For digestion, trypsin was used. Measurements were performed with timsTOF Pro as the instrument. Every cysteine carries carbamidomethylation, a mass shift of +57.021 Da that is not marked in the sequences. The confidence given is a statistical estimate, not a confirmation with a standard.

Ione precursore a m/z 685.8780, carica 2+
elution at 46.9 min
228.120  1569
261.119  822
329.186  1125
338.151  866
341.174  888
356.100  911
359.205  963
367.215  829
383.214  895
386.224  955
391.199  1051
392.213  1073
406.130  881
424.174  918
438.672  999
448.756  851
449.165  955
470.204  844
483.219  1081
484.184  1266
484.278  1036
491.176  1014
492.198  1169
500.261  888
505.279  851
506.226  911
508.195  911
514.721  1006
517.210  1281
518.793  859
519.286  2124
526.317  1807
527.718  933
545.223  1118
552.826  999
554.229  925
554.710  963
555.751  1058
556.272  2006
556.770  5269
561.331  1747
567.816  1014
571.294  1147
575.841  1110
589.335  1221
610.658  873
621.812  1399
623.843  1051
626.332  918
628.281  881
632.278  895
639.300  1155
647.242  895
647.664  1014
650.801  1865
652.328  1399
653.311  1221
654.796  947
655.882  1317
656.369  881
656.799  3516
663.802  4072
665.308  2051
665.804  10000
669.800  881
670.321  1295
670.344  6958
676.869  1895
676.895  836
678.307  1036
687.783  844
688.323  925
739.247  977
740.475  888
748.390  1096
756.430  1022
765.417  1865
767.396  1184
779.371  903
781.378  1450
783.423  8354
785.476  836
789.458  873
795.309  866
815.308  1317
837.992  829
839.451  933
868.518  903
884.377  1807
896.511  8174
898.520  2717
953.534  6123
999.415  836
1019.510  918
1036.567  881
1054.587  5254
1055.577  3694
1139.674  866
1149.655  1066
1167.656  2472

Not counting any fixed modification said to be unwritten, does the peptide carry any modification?
No reportable modification.

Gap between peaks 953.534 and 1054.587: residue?
The observed gap, 101.053, agrees with the residue mass of threonine (T), 101.048.

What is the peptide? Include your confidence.
KQNLGELIGTLNA [99%]

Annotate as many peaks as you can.
mz,ion
484.278,b4
670.344,b6
783.423,b7
392.213,b7²⁺
896.511,b8
448.756,b8²⁺
953.534,b9
1054.587,b10
1167.656,b11
571.294,y6-NH3
652.328,b6-H2O
653.311,b6-NH3
765.417,b7-H2O
383.214,b7-H2O²⁺
1036.567,b10-H2O
518.793,b10-H2O²⁺
519.286,b10-NH3²⁺
1149.655,b11-H2O
868.518,a8
676.869,precursor-H2O²⁺

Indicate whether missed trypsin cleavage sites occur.
Uncut after K1; total 1.

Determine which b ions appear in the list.
b4, b6, b7, b8, b9, b10 and b11.